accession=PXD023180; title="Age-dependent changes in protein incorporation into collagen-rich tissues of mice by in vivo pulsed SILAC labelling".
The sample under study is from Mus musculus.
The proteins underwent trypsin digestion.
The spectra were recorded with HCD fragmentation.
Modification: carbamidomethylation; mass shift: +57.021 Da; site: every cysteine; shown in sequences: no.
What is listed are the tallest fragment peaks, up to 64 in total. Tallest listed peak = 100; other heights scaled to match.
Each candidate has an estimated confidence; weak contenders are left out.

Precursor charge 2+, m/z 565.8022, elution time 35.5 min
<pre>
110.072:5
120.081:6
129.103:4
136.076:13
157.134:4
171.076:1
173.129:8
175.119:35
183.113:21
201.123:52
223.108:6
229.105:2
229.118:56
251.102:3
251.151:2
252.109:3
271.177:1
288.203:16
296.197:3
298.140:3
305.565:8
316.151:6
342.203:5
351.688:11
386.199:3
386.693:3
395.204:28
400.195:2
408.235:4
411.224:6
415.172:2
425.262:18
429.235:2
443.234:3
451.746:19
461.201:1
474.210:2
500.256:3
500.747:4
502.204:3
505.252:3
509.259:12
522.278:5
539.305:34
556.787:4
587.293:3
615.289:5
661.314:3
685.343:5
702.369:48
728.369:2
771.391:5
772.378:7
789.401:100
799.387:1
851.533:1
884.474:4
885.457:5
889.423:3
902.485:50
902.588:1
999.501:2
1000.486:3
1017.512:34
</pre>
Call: LDLSYNHLR (prob. 95%)
Mods: none | Error: +1.6 ppm | Intensity explained: 88% | Backbone bonds with an ion: 8 of 8 | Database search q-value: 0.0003 | Measured neutral mass: 1129.590 Da | Specificity: one end was not made by the enzyme
Assigned peaks:
789.401  y6
229.118  b2
201.123  a2
902.485  y7
702.369  y5
175.119  y1
539.305  y4
1017.512  y8
395.204  y6++
451.746  y7++
425.262  y3
288.203  y2
136.076  imm. Y
509.259  y8++
351.688  y5++
772.378  y6-NH3
223.108  internal SY-CO
411.224  b4-H2O
316.151  internal DLS
522.278  y4-NH3
771.391  y6-H2O
110.072  imm. H
885.457  y7-NH3
342.203  b3
685.343  y5-NH3
408.235  y3-NH3
500.747  y8-NH3++
884.474  y7-H2O
1000.486  y8-NH3
298.140  internal DLS-H2O
500.256  y8-H2O++
386.693  y6-NH3++
252.109  internal NH
502.204  internal SYNH
443.234  y7-NH3++
386.199  y6-H2O++
251.102  internal SY
415.172  internal YNH
429.235  b4
251.151  internal HL
999.501  y8-H2O
271.177  y2-NH3